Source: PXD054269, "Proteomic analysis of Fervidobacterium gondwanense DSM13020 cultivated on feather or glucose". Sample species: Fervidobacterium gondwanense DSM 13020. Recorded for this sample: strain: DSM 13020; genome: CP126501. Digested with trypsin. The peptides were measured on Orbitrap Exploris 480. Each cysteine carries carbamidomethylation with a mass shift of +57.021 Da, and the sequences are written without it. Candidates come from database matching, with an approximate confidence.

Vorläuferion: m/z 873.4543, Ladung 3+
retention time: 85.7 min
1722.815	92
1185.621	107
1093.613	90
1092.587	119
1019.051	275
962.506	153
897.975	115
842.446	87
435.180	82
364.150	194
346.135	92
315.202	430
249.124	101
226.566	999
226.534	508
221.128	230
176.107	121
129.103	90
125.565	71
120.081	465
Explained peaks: immonium F (120.081) | y3 (315.202) | y19(2+) (1019.051) | a2 (221.128) | b3 (364.150) | y18(2+) (962.506) | y20(2+) (1092.587) | y17(2+) (897.975) | y22(2+) (1185.621) | b2 (249.124) | b3-18 (346.135) | y1-18 (129.103) | y8 (842.446) | b4 (435.180)
Rank 1: FTDAFLELQNGRVDAVVLDEAPAK 90%
Modifications: none
Molecular formula: C117H184N30O38
Theoretical neutral mass: 2617.3388 Da
Error: +0.9 ppm
Matched intensity: 57%
Backbone bonds with an ion: 8 of 23
Precursor neutral mass: 2617.341 Da